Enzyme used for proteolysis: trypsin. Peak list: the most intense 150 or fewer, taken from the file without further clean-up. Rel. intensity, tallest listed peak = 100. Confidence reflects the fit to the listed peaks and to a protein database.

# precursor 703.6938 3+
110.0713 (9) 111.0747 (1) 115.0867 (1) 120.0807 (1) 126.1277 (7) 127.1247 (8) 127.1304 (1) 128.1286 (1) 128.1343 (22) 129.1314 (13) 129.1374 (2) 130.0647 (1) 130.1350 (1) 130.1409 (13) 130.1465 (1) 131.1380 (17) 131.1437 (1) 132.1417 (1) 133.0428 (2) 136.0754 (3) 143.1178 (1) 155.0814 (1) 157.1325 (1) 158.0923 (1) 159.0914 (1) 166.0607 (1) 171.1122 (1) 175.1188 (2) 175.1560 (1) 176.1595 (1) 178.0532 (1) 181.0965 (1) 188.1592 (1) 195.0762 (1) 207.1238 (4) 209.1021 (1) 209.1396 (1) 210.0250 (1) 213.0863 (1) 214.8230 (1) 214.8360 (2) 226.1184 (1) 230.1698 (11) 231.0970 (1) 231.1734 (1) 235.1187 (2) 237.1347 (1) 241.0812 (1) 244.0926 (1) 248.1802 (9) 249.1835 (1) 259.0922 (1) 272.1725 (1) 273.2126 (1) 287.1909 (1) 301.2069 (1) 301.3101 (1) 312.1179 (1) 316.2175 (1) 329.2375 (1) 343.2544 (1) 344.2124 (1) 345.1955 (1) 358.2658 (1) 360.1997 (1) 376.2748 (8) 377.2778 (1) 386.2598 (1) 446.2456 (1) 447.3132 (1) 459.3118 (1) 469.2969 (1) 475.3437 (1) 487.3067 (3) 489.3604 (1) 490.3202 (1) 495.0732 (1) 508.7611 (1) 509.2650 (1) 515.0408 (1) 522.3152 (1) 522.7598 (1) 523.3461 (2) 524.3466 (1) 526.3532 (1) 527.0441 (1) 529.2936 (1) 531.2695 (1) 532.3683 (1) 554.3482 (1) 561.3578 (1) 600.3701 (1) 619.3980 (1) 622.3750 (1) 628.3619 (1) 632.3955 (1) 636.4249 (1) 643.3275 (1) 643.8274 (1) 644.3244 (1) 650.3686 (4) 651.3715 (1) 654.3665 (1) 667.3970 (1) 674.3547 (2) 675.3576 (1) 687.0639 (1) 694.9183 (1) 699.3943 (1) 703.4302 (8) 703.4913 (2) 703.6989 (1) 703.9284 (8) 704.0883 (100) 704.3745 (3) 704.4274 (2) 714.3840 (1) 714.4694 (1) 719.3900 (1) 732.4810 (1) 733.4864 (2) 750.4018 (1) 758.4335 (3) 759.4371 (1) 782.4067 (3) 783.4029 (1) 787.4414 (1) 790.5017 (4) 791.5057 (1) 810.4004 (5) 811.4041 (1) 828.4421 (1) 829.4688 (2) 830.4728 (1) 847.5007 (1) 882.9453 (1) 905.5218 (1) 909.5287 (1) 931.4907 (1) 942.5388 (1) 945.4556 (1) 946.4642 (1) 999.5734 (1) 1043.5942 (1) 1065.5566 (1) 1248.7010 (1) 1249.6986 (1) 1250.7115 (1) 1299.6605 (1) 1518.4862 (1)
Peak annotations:
376.2748,y1
523.3461,y2
636.4249,y3
733.4864,y4
790.5017,y5
905.5218,y6
1065.5566,y7
1299.6605,y9
287.1909,b1
386.2598,b2
487.3067,b3
650.3686,b4
810.4004,b5
522.7598,b7^2
619.3980,y3-17
469.2969,b3-18
358.2658,a2
459.3118,a3
622.3750,a4
782.4067,a5
110.0713,immonium H
120.0807,immonium F
133.0428,immonium C(cam)
136.0754,immonium Y
230.1698,intact tag
126.1277,tag reporter
127.1247,tag reporter
127.1304,tag reporter
128.1286,tag reporter
128.1343,tag reporter
129.1314,tag reporter
129.1374,tag reporter
130.1350,tag reporter
130.1409,tag reporter
130.1465,tag reporter
131.1380,tag reporter
131.1437,tag reporter
111.0747,immonium H iso1
132.1417,tag reporter iso1
231.1734,intact tag iso1
377.2778,y1 iso1
524.3466,y2 iso1
651.3715,b4 iso1
783.4029,a5 iso1
791.5057,y5 iso1
811.4041,b5 iso1
Sequence: (tmt)-GVTYC(cam)PHC(cam)DGPLFK(tmt)
Confidence: 99%
Also possible: nothing close
Modified residues: a TMT 6/10/11-plex tag on the N-terminus, carbamidomethylation on C5, carbamidomethylation on C8 and a TMT 6/10/11-plex tag on K14; Formula: C89[13C]8H147N21[15N]2O25S2; Calculated monoisotopic mass: 2108.0589 Da